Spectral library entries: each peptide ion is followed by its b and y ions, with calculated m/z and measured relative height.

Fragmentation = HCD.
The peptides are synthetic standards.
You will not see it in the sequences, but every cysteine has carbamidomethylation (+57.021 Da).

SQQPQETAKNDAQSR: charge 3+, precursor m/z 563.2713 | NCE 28
<peaks>
216.098 = 26 (b2+)
344.156 = 8 (b3+)
409.709 = 1 (y7++)
461.247 = 3 (y4+)
495.752 = 2 (y9++)
560.273 = 3 (y10++)
576.274 = 2 (y5+)
624.302 = 3 (y11++)
672.829 = 100 (y12++)
690.317 = 3 (y6+)
736.858 = 20 (y13++)
</peaks>

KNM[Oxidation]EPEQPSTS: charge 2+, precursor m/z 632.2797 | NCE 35
<peaks>
106.050 = 7 (y1+)
207.098 = 45 (y2+)
243.145 = 3 (b2+)
294.130 = 7 (y3+)
308.642 = 3 (b5++)
390.181 = 6 (b3+)
391.182 = 100 (y4+)
437.192 = 15 (b7++)
485.719 = 5 (b8++)
519.223 = 44 (b4+)
529.235 = 1 (b9++)
579.758 = 3 (b10++)
616.276 = 4 (b5+)
745.336 = 38 (y7+)
873.377 = 93 (b7+)
874.379 = 30 (y8+)
1057.462 = 8 (b9+)
</peaks>

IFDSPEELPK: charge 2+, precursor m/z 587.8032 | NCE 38
<peaks>
147.113 = 16 (y1+)
244.166 = 100 (y2+)
261.160 = 20 (b2+)
356.697 = 7 (y6++)
357.250 = 30 (y3+)
376.187 = 11 (b3+)
400.213 = 2 (y7++)
463.219 = 2 (b4+)
486.292 = 16 (y4+)
615.335 = 7 (y5+)
712.388 = 39 (y6+)
799.420 = 36 (y7+)
818.357 = 9 (b7+)
914.447 = 57 (y8+)
1061.515 = 25 (y9+)
</peaks>